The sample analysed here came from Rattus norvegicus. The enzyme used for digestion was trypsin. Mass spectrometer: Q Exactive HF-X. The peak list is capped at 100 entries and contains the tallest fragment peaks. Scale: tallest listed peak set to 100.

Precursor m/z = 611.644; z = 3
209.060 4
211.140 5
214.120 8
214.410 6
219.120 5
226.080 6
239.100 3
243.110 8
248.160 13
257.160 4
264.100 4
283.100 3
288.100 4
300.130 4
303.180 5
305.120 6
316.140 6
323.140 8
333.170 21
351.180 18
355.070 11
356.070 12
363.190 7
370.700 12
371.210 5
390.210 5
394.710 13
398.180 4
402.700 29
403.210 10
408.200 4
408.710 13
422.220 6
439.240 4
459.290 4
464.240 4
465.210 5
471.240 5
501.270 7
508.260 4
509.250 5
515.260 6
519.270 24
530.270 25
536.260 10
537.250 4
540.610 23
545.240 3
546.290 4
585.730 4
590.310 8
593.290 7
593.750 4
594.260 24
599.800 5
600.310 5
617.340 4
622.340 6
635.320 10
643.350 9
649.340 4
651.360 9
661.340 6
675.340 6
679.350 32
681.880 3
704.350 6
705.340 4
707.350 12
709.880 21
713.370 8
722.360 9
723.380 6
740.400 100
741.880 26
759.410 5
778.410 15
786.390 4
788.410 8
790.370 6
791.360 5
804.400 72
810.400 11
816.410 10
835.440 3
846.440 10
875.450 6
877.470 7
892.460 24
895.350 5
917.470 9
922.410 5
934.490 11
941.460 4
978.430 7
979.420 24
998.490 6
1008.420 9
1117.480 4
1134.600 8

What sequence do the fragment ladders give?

At charge 3+, a precursor m/z of 611.644 gives a neutral mass of 1831.910 Da.

y ladder, starting at 19.018 for water plus a proton, read from the C-terminus:
y? 303.180: +284.162 = tentatively Q + R, order unknown
y? 390.210: +87.030 = S
y? 537.250: +147.040 = M(+15.99)
y? 594.260: +57.010 = G
y? 707.350: +113.090 = L/I
y? 804.400: +97.050 = P
y? 941.460: +137.060 = H
y? 998.490: +57.030 = G
How far from the last y ion to MH+? 834.43 = residues not identified by this step

b series, N-terminal residue first, counted from a proton (1.007):
b2 214.120: +213.113 = tentatively G + R, or N + V, order unknown
b3 351.180: +137.060 = H
b4 408.200: +57.020 = G
b? 536.260: +128.060 = tentatively Q, or A + G, order unknown
b? 635.320: +99.060 = V
b? 722.360: +87.040 = S
b? 835.440: +113.080 = L/I
b? 892.460: +57.020 = G

What the steps support is [213.113 Da]HG[128.060 Da]VSLGHPLGM(ox)S[284.162 Da]; they leave the rest open. Each L may be isoleucine.

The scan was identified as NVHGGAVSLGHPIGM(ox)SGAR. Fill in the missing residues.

- NV: calculated 213.111, observed 213.113
- GA: calculated 128.059, observed 128.060
- GAR: calculated 284.160, observed 284.162
The whole peptide comes to 1831.911 Da, against 1831.910 measured.

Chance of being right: 0.99
Ion assignments: y3 303.180, y4 390.210, y5 537.250, y6 594.260, y7 707.350, y8 804.400, y8^2+ 402.700, y9 941.460, y9^2+ 471.240, y10 998.490, y12^2+ 599.800, y13^2+ 649.340, y15^2+ 713.370, y16^2+ 741.880, y17^2+ 810.400, y17^3+ 540.610, b2 214.120, b3 351.180, b4 408.200, b6 536.260, b7 635.320, b8 722.360, b9 835.440, b10 892.460, b11^2+ 515.260, y6-CH4SO 530.270, y7-CH4SO 643.350, y8-H2O 786.390, y9-CH4SO 877.470, y9-CH4SO^2+ 439.240, y10-CH4SO 934.490, y12-CH4SO 1134.600, y13-CH4SO^2+ 617.340, y16-CH4SO^2+ 709.880, y17-CH4SO^2+ 778.410, b3-H2O 333.170, b8-H2O 704.350, b8-NH3 705.340, b10-NH3 875.450, a6 508.260, precursor-CH4SO^3+ 590.310